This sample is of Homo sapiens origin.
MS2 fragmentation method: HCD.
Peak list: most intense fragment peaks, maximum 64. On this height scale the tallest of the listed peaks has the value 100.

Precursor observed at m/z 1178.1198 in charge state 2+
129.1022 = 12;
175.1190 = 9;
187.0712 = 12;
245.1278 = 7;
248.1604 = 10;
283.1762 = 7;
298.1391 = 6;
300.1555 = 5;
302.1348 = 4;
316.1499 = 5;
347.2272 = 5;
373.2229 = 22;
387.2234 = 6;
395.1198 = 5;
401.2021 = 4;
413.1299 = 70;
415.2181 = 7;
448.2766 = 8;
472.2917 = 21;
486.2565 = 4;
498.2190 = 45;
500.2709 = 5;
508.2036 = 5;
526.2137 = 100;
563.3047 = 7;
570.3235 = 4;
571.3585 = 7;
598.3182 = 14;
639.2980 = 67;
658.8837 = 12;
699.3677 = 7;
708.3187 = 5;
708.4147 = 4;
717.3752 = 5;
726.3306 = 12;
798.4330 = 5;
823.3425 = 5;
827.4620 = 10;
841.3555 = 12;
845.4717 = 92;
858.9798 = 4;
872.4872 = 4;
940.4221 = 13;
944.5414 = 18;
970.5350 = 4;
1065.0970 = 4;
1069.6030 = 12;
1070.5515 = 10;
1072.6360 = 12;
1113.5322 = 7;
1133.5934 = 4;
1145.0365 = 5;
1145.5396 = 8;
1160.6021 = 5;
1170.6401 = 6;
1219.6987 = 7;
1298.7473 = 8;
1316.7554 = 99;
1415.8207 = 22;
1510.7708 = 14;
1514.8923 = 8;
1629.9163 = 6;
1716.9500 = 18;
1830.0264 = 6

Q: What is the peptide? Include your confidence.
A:
1. [Gln->pyro-Glu]-QDEGLLSDVVPFKVPGKDTVTK	almost certain

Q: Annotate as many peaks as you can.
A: 129.10 is y1-H2O, 187.07 is EG internal, 245.13 is PF internal, 248.16 is y2, 283.18 is PGK internal, 298.14 is LSD-H2O internal, 300.16 is EGL internal, 302.13 is SDV internal, 316.15 is LSD internal, 347.23 is y3, 373.22 is PFK internal, 395.12 is b4-H2O, 401.20 is SDVV internal, 413.13 is b4, 415.22 is LSDV internal, 448.28 is y4, 472.29 is VPFK internal, 498.22 is a5, 508.20 is b5-H2O, 526.21 is b5, 563.30 is y5, 598.32 is PGKDTV internal, 639.30 is b6, 658.88 is y12^2+, 708.32 is b7-H2O, 708.41 is y13^2+, 726.33 is b7, 823.34 is b8-H2O, 827.46 is y8-H2O, 841.36 is b8, 845.47 is y8, 858.98 is y16^2+, 940.42 is b9, 944.54 is y9, 1065.10 is y20^2+, 1072.64 is y10, 1219.70 is y11, 1298.75 is y12-H2O, 1316.76 is y12, 1415.82 is y13, 1510.77 is b14, 1514.89 is y14, 1629.92 is y15, 1716.95 is y16, 1830.03 is y17

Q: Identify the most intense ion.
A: Ion b5 is the peak at m/z 526.2137: the first 5 residues (QDEGL), charge 1+.